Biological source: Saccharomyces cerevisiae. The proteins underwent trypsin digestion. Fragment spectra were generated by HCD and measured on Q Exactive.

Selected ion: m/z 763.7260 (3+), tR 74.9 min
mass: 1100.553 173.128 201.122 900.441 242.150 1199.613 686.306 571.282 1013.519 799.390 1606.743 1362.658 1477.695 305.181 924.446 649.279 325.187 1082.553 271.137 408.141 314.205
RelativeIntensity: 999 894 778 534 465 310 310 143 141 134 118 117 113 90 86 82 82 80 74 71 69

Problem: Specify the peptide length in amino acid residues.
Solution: It contains 21 residues.

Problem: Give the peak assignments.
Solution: 305.181 [y3 +SAK]; 571.282 [y5 +HE]; 686.306 [y6 +D]; 799.390 [y7 +I]; 900.441 [y8 +T]; 1013.519 [y9 +I]; 1100.553 [y10 +S]; 1199.613 [y11 +V]; 1477.695 [y13 +DY]; 1606.743 [y14 +E]; 924.446 [y17(2+) +AAV]; 201.122 [b2 +SL]; 314.205 [b3 +L]; 1082.553 [y10-H2O]; 173.128 [a2]; 242.150 [LQ internal]; 271.137 [QAA internal]; 408.141 [EDY internal]

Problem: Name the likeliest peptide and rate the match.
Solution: SLLQAAVEDYVSITIDHESAK [secure]

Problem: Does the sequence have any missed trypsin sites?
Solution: Count: 0.

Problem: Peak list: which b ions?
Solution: b2 and b3.

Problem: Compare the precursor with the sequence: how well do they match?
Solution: The deviation from the calculated m/z of 763.7251 is +1.1 ppm.